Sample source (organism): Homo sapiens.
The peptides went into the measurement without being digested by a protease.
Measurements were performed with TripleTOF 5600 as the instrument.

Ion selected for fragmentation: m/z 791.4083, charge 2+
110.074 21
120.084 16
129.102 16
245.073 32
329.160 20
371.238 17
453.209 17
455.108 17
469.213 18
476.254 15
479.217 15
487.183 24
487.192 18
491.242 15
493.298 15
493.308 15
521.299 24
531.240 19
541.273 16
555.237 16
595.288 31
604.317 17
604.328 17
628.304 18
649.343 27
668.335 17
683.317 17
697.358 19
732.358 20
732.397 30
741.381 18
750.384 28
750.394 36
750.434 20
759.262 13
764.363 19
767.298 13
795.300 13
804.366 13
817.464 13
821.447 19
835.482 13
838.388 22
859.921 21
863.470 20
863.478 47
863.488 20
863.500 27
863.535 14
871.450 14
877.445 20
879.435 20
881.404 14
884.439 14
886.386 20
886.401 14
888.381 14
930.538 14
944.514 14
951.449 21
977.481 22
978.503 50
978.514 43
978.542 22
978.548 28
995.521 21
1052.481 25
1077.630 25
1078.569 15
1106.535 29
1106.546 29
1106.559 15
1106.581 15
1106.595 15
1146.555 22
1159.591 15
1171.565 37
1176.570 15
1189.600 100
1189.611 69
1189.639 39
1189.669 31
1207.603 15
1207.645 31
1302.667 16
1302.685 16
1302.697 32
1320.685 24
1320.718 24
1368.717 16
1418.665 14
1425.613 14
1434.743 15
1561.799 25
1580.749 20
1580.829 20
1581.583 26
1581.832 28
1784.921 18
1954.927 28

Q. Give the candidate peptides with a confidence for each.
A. NVGLHQTLDQTLNE
Assignment confidence: very strong, 99%
Not ruled out: none

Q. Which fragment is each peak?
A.
b11-H2O	1189.600
b9	978.503
b7	750.394
y2-NH3	245.073
b11-H2O++	595.288
b7-H2O	732.397
b6	649.343
b5	521.299
b12	1320.685
imm(H)	110.074
b8	863.470
y5	604.317
y12	1368.717
b12-H2O	1302.685
y4	476.254
b11	1207.603
a5	493.298
b10	1106.559
a10	1078.569
b13	1434.743
a8	835.482

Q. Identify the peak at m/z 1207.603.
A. Peak m/z 1207.603 -> b11: the first 11 residues (NVGLHQTLDQT), charge 1+.

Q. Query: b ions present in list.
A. b5, b6, b7, b8, b9, b10, b11, b12 and b13.

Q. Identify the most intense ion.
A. For m/z 1189.600, the assignment is b11-H2O: the first 11 residues (NVGLHQTLDQT), charge 1+ after loss of water.

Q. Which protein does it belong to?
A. Tropomyosin alpha-4 chain (TPM4, P67936), residues 231 to 244.